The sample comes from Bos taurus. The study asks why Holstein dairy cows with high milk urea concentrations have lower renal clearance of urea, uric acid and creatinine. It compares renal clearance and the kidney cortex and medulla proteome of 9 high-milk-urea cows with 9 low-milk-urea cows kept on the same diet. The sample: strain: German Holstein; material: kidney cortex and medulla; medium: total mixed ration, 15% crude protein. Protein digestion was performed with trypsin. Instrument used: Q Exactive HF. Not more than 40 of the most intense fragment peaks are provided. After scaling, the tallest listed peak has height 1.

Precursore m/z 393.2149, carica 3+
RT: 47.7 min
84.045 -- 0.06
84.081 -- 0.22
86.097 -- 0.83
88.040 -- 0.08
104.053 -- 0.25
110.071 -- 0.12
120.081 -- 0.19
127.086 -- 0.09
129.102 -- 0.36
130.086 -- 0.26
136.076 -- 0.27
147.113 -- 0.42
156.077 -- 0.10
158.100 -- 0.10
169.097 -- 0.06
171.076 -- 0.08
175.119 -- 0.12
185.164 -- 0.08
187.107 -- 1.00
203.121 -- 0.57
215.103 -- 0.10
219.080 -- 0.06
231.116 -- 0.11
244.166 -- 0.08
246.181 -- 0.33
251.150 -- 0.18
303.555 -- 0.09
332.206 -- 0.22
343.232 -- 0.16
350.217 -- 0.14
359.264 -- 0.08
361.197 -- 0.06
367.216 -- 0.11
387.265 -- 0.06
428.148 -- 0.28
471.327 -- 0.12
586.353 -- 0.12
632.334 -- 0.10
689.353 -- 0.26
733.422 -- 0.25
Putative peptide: DVMVFDKPVK
Match confidence: near certain, 99%
Elemental formula: C54H88N12O15S
Mass error: +1.3 ppm
Backbone bonds with an ion: 7 of 9
Protein's organism: Bos taurus
Measured neutral mass: 1176.623 Da
Matched peaks:
147.113	y1
246.181	y2
343.232	y3
471.327	y4
586.353	y5
733.422	y6
367.216	y6^2
215.103	b2
129.102	y1-18
130.086	y1-17
88.040	a1
187.107	a2
203.121	internal-VM-28
231.116	internal-VM
84.081	immonium K-17
104.053	immonium M
120.081	immonium F